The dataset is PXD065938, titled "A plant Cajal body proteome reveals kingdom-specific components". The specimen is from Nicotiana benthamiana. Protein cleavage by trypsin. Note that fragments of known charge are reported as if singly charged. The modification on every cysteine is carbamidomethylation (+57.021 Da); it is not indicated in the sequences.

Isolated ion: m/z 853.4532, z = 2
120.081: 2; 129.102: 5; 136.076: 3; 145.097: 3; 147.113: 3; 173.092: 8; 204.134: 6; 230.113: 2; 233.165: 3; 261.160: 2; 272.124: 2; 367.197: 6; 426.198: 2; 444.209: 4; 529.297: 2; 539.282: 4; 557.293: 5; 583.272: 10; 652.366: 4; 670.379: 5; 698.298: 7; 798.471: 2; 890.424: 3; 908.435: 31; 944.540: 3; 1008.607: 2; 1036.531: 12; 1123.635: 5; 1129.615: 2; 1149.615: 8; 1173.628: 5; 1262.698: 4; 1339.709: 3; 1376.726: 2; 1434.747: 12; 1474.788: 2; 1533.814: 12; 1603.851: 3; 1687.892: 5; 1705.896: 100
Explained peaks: 147.11 -> y1; 204.13 -> y2; 367.20 -> y3; 583.27 -> y5; 698.30 -> y6; 908.44 -> y8; 1036.53 -> y9; 1149.62 -> y10; 1262.70 -> y11; 1434.75 -> y13; 1533.81 -> y14; 173.09 -> b2; 444.21 -> b5; 557.29 -> b6; 670.38 -> b7; 798.47 -> b8; 1008.61 -> b10; 1123.64 -> b11; 1339.71 -> b13; 129.10 -> y1-H2O; 890.42 -> y8-H2O; 426.20 -> b5-H2O; 539.28 -> b6-H2O; 652.37 -> b7-H2O; 145.10 -> a2; 529.30 -> a6; 1705.90 -> precursor; 272.12 -> internal-VGD; 136.08 -> Imm-Y
Proposed peptides:
- TAVGDLLKPLN[Deamidated]SEYGK | 99%
Molecular formula: C76H124N18O26
Calculated mass: 1704.8934 Da
Precursor error: -0.9 ppm
Explained intensity: 90%
Precursor neutral mass: 1704.892 Da
Order not shown by the fragments: T1-A2, G4-D5, P9-L10, S12-E13